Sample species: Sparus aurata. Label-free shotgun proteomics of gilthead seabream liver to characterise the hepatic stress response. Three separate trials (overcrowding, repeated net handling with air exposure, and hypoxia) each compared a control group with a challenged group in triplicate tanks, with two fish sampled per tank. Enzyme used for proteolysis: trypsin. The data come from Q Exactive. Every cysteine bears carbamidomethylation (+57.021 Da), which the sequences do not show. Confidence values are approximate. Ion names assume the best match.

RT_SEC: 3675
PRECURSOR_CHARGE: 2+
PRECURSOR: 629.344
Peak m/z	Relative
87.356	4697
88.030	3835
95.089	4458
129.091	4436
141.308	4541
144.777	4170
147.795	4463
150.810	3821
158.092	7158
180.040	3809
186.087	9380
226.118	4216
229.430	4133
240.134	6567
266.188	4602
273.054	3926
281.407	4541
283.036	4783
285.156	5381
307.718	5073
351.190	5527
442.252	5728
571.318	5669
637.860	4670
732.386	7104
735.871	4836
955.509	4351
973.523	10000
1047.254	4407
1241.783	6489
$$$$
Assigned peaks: 732.39 -> y7, 973.52 -> y10 +GAL, 186.09 -> b2 +NA, 285.16 -> b3 +V, 955.51 -> y10-H2O, 158.09 -> a2
Sequences that fit:
1) NAVGALSSLSPNK [highly likely, 90%]
Modifications: none; Calculated mass: 1256.6725 Da; Explained intensity: 28%; Protein: GCN1 activator of EIF2AK4 (GCN1, A0A671VTA2); Residues: 715-727; Organism: Sparus aurata; Precursor neutral mass: 1256.673 Da